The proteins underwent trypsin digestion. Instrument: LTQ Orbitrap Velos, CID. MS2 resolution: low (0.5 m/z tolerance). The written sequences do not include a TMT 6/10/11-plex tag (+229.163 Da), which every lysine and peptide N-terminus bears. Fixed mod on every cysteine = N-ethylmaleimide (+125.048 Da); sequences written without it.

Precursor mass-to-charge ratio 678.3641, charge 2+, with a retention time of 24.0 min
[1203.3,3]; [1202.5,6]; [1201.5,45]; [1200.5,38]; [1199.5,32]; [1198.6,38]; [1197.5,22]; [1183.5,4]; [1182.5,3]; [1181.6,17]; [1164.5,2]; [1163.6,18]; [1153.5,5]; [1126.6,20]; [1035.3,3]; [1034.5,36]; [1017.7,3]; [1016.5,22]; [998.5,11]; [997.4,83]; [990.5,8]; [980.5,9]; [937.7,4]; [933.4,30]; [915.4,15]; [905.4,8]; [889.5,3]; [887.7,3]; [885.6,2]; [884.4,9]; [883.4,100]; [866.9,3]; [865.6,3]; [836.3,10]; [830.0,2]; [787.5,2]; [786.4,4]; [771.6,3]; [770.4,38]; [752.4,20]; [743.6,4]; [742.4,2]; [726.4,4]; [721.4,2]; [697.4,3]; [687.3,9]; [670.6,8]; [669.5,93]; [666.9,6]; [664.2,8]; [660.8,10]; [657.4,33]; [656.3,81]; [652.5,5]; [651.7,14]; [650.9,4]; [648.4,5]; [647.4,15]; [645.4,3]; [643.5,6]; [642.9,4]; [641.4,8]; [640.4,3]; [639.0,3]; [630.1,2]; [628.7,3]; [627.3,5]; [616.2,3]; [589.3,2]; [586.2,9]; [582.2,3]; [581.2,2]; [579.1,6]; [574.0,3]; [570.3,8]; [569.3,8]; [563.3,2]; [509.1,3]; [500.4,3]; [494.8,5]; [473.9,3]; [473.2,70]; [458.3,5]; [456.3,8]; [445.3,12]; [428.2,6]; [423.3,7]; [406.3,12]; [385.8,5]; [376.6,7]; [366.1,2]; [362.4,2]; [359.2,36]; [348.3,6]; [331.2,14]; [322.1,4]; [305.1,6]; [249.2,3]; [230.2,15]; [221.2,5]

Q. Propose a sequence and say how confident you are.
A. ENPVTYTFR (prob. 0.99)

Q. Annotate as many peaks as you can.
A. 322.1 (y(2)) | 423.3 (y(3)) | 586.2 (y(4)) | 687.3 (y(5)) | 786.4 (y(6)) | 883.4 (y(7)) | 997.4 (y(8)) | 359.2 (b(1)) | 473.2 (b(2)) | 570.3 (b(3)) | 770.4 (b(5)) | 933.4 (b(6)) | 1034.5 (b(7)) | 1181.6 (b(8)) | 305.1 (y(2)-NH3) | 406.3 (y(3)-NH3) | 569.3 (y(4)-NH3) | 980.5 (y(8)-NH3) | 752.4 (b(5)-H2O) | 915.4 (b(6)-H2O) | 1016.5 (b(7)-H2O) | 1163.6 (b(8)-H2O) | 331.2 (a(1)) | 445.3 (a(2)) | 641.4 (a(4)) | 742.4 (a(5)) | 905.4 (a(6)) | 1153.5 (a(8)) | 669.5 (prec-H2O 2+) | 771.6 (b(5) iso1) | 787.5 (y(6) iso1) | 884.4 (y(7) iso1) | 998.5 (y(8) iso1) | 1017.7 (b(7)-H2O iso1) | 1182.5 (b(8) iso1)